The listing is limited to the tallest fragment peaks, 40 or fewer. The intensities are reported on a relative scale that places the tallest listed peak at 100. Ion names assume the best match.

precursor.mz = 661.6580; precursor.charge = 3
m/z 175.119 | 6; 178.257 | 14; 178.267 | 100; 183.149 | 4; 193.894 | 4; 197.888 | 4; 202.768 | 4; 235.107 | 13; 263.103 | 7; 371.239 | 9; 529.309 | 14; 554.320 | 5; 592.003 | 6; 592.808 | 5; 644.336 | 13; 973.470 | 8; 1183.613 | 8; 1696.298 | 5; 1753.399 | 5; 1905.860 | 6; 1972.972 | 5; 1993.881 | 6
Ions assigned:
175.119  y1 +R
371.239  y3 +PV
529.309  y5 +SA
644.336  y6 +D
973.470  y9 +SNQ
1183.613  y11 +PL
263.103  b2 +DF
235.107  a2
Shortlist:
#1 DFFNYLPLSNQDSAPVR (fairly high, 90%)
Error: -0.6 ppm | Share of listed intensity explained: 31% | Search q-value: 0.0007 | Measured neutral mass: 1981.952 Da | Order taken from the database: D1-F2, F3-L6, P7-L8, S9-Q11, S13-A14, P15-V16

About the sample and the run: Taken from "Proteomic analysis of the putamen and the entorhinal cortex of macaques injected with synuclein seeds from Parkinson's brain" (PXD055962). Conditions of this sample: organism: Papio (baboon). Proteins were subjected to digestion with trypsin. Acquisition details: instrument Orbitrap Fusion Lumos, fragmentation HCD.